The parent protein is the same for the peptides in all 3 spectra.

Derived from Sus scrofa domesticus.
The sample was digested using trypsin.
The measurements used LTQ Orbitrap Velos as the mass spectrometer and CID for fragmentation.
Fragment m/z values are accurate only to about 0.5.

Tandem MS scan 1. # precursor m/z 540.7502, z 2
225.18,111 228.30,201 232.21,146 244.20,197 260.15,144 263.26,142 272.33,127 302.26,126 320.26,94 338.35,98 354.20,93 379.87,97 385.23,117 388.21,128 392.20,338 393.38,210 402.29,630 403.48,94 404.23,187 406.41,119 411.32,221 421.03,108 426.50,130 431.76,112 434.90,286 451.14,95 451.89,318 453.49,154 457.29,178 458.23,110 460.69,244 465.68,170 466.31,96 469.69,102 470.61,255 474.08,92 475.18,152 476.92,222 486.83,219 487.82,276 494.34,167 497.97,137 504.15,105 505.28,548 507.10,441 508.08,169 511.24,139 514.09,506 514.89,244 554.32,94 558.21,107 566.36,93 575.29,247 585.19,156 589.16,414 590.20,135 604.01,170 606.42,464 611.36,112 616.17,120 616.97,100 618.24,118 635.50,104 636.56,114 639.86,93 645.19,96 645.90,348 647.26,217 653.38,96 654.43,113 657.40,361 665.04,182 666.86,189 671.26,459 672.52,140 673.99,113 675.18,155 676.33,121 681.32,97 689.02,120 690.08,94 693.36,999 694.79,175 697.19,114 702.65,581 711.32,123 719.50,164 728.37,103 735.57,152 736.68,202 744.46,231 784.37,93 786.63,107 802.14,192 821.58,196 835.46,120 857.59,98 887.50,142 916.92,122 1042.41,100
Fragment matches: y2 or a2 (232.21) | b2 (260.15) | b3 (388.21) | y3 (392.20) | b4-18 (457.29) | b4 (475.18) | y4 (505.28) | b5-18 (558.21) | y5 (606.42) | b6-18 (671.26) | y6 (693.36)
Assignment: C[Carbamidomethyl]VQSTLC[Carbamidomethyl]GR (0.99)

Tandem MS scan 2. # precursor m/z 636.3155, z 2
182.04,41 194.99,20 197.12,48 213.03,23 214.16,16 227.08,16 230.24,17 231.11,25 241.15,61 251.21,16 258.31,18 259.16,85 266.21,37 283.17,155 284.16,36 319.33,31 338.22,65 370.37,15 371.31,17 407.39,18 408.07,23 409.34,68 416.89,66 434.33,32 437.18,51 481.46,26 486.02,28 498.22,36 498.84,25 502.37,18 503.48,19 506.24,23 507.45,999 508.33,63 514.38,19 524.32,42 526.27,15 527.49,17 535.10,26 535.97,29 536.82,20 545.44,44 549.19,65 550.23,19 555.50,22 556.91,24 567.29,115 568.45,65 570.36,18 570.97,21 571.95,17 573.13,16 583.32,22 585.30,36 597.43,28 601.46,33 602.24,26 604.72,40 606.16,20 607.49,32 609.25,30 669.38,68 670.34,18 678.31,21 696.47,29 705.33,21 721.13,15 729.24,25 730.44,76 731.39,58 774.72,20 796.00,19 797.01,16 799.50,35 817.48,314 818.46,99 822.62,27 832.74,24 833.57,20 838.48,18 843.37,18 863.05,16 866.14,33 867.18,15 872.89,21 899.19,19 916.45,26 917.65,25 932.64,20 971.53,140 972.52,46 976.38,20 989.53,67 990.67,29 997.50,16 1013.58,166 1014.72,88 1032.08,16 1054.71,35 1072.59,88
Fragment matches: y1 (182.04) | a2 (231.11) | b2-18 (241.15) | b2 (259.16) | y2 (283.17) | b3-18 (338.22) | b4-18 (437.18) | y9^2+ (507.45) | b5-18 (524.32) | y5 (567.29) | b6 (705.33) | y6 (730.44) | y7-18 (799.50) | y7 (817.48) | y7 isotope (818.46) | y8 (916.45) | b9-18 (971.53) | b9 (989.53) | b9 isotope (990.67) | y9 (1013.58) | y9 isotope (1014.72) | b10-18 (1072.59)
Assignment: EEPVSYKGVTY (0.90)

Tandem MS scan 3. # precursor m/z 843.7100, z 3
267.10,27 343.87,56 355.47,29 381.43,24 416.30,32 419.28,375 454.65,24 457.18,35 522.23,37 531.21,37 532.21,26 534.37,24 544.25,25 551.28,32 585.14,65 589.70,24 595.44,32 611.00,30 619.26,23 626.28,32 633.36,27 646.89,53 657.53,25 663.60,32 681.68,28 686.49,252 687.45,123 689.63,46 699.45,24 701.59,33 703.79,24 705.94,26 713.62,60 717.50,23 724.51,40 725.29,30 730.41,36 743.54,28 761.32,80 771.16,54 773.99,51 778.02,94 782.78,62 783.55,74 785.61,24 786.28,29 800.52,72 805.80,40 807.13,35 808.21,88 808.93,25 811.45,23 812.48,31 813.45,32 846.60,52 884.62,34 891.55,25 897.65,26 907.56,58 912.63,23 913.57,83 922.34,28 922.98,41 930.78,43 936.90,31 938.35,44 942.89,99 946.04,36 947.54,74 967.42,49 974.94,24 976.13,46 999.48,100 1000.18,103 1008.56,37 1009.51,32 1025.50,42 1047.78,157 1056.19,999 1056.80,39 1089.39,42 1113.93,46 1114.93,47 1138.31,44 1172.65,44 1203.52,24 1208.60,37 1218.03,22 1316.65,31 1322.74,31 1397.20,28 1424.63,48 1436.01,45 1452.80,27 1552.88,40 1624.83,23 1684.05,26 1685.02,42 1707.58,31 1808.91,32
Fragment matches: y3 (419.28) | y11^2+ (611.00) | y6 (686.49) | y6 isotope (687.45) | y7 (846.60) | b16-18^2+ (913.57) | y8 (947.54) | b18^2+ (999.48) | b19^2+ (1056.19) | b10 (1208.60) | b12 (1424.63)
Assignment: GVKDC[Carbamidomethyl]VFC[Carbamidomethyl]ELTDSATC[Carbamidomethyl]PGIPM[Oxidation]R (0.90) or GVKDC[Carbamidomethyl]VFC[Carbamidomethyl]ELTDSATC[Carbamidomethyl]PGIP[Oxidation]MR (0.10)

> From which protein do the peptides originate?
Sperm acrosome associated 4 (SPACA4, D5K890).

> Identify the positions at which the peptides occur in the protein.
GVKDCVFCELTDSATCPGIPMR (19-40), CVQSTLCGR (65-73), EEPVSYKGVTY (74-84).

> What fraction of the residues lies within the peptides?
Covered: 42 of 126 residues = 33%.